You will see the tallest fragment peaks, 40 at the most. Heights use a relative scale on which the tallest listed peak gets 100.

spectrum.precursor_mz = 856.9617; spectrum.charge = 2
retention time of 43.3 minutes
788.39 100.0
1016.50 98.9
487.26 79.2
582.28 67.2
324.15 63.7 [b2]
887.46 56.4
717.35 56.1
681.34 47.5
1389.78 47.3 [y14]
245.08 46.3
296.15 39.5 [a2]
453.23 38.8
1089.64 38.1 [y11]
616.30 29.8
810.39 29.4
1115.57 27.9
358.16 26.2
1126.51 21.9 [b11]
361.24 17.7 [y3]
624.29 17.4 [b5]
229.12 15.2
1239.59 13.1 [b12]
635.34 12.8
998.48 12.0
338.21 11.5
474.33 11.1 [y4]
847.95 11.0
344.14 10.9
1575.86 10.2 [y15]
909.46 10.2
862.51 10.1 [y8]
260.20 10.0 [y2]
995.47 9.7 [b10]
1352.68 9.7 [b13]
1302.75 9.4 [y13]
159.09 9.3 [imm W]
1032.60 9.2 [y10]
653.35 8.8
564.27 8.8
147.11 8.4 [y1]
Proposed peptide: HWSNVGGLSGMILTLK
Conf.: near certain, 99%
Mods: none | Calculated mass: 1711.9080 Da | Error: +0.5 ppm | Share of listed intensity explained: 31% | Bond coverage: 12 of 15 | Organism: Homo sapiens | Order not fixed by the main ion series: N4-V5, G7-L8, S9-G10

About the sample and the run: Organism: Homo sapiens. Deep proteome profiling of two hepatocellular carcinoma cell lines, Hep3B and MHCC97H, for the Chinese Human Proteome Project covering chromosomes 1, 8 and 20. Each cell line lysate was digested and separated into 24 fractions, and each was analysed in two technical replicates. Conditions of this sample: run type: fraction series; strain: Hep3B; material: cells; health: hepatocellular carcinoma; method: Q Exactive, data-dependent LC-MS/MS; fraction: fraction 20. Peptides were fragmented with HCD.